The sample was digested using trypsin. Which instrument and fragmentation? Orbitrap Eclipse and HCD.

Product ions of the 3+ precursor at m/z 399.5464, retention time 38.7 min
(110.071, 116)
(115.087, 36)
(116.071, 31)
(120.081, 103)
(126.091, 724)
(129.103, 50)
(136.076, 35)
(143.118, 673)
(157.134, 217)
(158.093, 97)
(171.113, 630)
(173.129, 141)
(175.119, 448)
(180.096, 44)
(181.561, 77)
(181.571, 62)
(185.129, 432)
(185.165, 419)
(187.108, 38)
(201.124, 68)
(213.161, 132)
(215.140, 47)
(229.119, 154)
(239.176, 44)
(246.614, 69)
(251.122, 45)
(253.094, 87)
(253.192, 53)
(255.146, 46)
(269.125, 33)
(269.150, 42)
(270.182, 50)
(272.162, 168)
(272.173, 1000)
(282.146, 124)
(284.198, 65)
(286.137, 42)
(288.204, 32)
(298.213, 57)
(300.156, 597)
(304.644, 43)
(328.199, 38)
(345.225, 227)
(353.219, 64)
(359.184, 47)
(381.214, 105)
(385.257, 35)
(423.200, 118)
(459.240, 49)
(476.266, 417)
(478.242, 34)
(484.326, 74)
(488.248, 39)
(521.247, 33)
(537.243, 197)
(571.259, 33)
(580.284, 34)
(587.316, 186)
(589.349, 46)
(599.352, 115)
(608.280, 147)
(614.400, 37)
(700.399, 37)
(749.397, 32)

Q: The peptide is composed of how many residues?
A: 10 residues long.

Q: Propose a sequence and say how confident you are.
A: DHK(ac)NALMGLR
ID confidence: confident, 99%
Alternatives: none close

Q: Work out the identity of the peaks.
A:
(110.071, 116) H immonium
(115.087, 36) none
(116.071, 31) none
(120.081, 103) none
(126.091, 724) K(ac)-17 immonium
(129.103, 50) none
(136.076, 35) none
(143.118, 673) K(ac) immonium
(157.134, 217) none
(158.093, 97) y1-17
(171.113, 630) none
(173.129, 141) none
(175.119, 448) y1
(180.096, 44) none
(181.561, 77) none
(181.571, 62) none
(185.129, 432) none
(185.165, 419) none
(187.108, 38) none
(201.124, 68) none
(213.161, 132) none
(215.140, 47) none
(229.119, 154) none
(239.176, 44) none
(246.614, 69) none
(251.122, 45) none
(253.094, 87) b2
(253.192, 53) none
(255.146, 46) none
(269.125, 33) b4(2+)
(269.150, 42) none
(270.182, 50) none
(272.162, 168) none
(272.173, 1000) none
(282.146, 124) none
(284.198, 65) none
(286.137, 42) none
(288.204, 32) y2
(298.213, 57) none
(300.156, 597) none
(304.644, 43) b5(2+)
(328.199, 38) y3-17
(345.225, 227) y3
(353.219, 64) none
(359.184, 47) none
(381.214, 105) none
(385.257, 35) none
(423.200, 118) b3
(459.240, 49) y4-17
(476.266, 417) y4
(478.242, 34) none
(484.326, 74) none
(488.248, 39) none
(521.247, 33) none
(537.243, 197) b4
(571.259, 33) none
(580.284, 34) a5
(587.316, 186) none
(589.349, 46) y5
(599.352, 115) none
(608.280, 147) b5
(614.400, 37) none
(700.399, 37) none
(749.397, 32) none

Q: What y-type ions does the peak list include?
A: y1, y2, y3, y4 and y5.

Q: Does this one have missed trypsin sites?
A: The peptide contains none.